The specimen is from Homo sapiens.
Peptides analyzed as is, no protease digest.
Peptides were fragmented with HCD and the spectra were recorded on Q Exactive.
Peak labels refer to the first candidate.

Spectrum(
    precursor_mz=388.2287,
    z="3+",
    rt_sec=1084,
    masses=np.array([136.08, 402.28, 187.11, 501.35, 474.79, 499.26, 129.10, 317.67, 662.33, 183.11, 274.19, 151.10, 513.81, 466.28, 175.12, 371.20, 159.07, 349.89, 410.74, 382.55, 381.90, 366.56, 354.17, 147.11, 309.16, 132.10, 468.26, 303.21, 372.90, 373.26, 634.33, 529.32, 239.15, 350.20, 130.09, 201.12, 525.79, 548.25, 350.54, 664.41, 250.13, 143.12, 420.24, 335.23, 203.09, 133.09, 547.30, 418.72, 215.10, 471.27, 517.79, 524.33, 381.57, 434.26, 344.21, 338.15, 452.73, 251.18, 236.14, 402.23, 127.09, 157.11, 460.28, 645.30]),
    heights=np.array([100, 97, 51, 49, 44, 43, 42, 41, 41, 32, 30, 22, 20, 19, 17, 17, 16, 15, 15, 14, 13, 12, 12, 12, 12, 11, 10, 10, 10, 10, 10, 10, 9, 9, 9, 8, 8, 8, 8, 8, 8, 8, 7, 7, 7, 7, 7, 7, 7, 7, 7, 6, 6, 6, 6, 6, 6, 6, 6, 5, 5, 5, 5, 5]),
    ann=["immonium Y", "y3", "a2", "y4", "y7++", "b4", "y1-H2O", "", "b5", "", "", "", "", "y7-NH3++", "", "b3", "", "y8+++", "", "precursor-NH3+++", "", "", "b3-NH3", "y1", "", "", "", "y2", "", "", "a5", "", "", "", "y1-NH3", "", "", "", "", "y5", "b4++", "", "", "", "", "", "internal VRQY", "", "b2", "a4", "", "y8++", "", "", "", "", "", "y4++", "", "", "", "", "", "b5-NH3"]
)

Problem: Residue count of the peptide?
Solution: The peptide has 9 residues.

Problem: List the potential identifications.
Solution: DVRQYVVRK, 99%